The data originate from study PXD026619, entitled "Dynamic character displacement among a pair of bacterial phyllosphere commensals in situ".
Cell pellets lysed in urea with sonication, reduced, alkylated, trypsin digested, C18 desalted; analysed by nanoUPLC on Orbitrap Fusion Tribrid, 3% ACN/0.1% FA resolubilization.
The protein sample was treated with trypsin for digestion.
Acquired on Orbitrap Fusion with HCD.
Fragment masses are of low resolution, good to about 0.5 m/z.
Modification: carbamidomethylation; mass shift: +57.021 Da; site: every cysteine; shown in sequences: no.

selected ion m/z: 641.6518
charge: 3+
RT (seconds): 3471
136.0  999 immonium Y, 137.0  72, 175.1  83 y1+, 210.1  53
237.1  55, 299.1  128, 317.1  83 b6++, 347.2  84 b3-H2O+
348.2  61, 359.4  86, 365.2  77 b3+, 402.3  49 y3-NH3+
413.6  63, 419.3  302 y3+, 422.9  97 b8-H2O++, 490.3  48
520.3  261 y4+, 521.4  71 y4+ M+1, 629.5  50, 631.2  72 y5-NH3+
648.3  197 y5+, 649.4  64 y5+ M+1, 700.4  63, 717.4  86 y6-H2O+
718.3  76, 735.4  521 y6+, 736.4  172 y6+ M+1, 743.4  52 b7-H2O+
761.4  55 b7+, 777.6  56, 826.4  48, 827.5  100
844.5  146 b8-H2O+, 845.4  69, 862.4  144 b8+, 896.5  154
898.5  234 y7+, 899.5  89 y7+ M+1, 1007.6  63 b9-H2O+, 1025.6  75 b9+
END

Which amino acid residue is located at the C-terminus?
It is arginine (R).

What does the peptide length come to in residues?
16 residues.

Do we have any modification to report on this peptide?
None.

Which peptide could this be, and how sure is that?
QVHPLGETYYSQTPFR [99%]

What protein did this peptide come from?
Catalase (NS258_12960, A0A147J6H7, Sphingomonas sanguinis), residues 204 to 219; the same sequence is also encoded elsewhere (other genes: 4).

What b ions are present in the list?
b3, b6, b7, b8 and b9.

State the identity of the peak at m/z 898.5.
m/z 898.5 is assigned as y7+, that is, the last 7 residues (YSQTPFR), charge 1+.